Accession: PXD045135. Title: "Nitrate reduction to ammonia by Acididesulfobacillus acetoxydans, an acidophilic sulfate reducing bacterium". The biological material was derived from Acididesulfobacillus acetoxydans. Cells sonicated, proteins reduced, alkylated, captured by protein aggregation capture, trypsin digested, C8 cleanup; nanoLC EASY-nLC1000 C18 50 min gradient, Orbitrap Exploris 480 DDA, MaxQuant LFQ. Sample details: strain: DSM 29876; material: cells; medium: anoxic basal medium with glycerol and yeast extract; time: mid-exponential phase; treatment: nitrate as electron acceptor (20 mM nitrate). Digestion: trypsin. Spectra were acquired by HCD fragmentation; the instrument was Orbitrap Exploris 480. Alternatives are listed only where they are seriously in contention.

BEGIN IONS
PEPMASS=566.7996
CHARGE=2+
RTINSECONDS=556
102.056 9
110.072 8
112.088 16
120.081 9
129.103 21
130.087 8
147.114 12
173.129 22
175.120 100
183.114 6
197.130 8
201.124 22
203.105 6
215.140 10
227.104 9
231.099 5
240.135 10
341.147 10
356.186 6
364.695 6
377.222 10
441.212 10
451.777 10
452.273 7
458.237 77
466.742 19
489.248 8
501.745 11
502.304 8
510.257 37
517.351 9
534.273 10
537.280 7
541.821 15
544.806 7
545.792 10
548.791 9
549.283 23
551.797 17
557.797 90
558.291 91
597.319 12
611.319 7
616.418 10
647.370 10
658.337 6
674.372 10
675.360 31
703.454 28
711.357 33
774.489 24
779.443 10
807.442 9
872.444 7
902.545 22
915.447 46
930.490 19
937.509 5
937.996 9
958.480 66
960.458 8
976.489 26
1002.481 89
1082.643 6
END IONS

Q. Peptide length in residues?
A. 10 residues in total.

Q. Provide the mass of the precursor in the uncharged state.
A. 1131.585 Da = 2 × (m/z − 1.00728).

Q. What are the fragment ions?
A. y1 175.120 | y4 458.237 | y6++ 364.695 | y8++ 466.742 | y9++ 510.257 | b2 201.124 | b6 675.360 | b9 958.480 | y4-NH3 441.212 | y5-NH3 597.319 | y6-NH3 711.357 | y6-NH3++ 356.186 | y8-NH3 915.447 | y9-NH3 1002.481 | y9-NH3++ 501.745 | b2-H2O 183.114 | b3-H2O 240.135 | b6-NH3 658.337 | a2 173.129 | a6 647.370 | a9 930.490 | p-H2O++ 557.797 | p-NH3++ 558.291 | imm. E 102.056 | imm. R-NH3 112.088 | imm. F 120.081

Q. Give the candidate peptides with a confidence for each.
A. ISGFNRPGER
Confidence in the match: near certain
Not ruled out: none close
Apparently also in the isolation window: ETGAASVTLKR (2+), giving b2 231.099 | y4 517.351 | y5 616.418 | y6 703.454 | y7 774.489 | y9 902.545